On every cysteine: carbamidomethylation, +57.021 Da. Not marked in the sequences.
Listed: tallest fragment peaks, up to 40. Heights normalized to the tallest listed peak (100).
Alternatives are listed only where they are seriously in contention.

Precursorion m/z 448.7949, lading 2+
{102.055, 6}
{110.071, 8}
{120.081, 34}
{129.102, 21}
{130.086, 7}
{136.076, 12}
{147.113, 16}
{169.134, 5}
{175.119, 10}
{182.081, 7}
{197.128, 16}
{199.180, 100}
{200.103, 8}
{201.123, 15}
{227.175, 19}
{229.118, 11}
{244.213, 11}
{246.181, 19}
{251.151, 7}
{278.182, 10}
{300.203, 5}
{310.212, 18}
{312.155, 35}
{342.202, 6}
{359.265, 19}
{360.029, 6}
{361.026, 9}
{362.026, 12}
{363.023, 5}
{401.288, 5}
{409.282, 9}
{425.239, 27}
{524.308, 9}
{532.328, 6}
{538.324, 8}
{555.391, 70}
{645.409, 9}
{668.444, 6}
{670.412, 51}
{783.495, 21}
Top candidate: LLDPVIVK
Match confidence: 99%
Other possibilities: none close
Formula: C43H77N9O11
Intensity explained: 73%
Bond coverage: 6 of 7
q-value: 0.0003
Stretches of unproven order: P4-V5
Ions assigned: a2 = 199.180, y5 = 555.391, y6 = 670.412, int. DPV = 312.155, int. LDPV = 425.239, y7 = 783.495, y1-H2O = 129.102, y3 = 359.265, b2 = 227.175, y2 = 246.181, int. PVI = 310.212, int. PV = 197.128, y1 = 147.113, int. LD-CO = 201.123, int. LD = 229.118, int. PVIV = 409.282, b5 = 538.324, y1-NH3 = 130.086, b3 = 342.202, int. PV-CO = 169.134

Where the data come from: Organism(s): Entamoeba histolytica HM-1:IMSS. Sample details: strain: HM-1:IMSS; material: trophozoites; genotype: HA-EhRacM overexpression; treatment: DSP crosslinking; medium: BIS medium; extract: anti-HA co-immunoprecipitation eluate. Enzymatic digestion was performed using trypsin. Spectra were acquired on Orbitrap Fusion Lumos.